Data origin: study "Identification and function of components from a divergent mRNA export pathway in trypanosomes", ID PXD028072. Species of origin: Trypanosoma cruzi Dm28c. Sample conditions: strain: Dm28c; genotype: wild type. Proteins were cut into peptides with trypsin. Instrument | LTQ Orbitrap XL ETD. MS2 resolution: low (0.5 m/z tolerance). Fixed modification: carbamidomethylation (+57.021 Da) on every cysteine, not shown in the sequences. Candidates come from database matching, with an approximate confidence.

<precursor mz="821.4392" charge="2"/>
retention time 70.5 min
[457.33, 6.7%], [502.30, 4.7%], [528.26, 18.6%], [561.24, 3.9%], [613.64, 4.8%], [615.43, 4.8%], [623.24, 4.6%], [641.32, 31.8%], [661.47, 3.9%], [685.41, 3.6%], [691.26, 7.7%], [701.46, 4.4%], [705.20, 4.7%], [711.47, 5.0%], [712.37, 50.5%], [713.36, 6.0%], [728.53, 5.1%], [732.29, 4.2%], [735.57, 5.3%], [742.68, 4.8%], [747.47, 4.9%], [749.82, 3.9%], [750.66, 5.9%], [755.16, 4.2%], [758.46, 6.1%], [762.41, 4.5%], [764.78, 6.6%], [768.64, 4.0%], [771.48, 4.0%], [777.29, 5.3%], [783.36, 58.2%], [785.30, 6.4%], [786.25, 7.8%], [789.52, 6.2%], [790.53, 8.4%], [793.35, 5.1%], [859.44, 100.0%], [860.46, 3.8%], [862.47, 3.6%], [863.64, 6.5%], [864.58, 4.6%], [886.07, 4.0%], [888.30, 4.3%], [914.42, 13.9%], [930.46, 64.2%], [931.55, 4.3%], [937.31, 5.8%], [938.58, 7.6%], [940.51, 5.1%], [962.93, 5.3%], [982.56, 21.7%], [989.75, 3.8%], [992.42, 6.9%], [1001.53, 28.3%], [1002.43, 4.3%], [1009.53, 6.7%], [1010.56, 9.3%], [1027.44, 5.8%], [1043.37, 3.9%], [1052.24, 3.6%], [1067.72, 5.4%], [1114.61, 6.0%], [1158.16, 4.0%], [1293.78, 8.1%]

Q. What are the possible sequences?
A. [+42.0106]-SVVEAIAAPAASAIDSK
Chance of being right: 0.99
Other contenders: none found

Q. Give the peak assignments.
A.
y9+ 859.44
y10+ 930.46
b8+ 783.36
b7+ 712.37
b6+ 641.32
y11+ 1001.53
b5+ 528.26
b14+ 1293.78
y7+ 691.26
b7+ isotope 713.36
y12+ 1114.61
b6-H2O+ 623.24
y8+ 762.41
y11+ isotope 1002.43
y10+ isotope 931.55
y9+ isotope 860.46
b9-H2O+ 862.47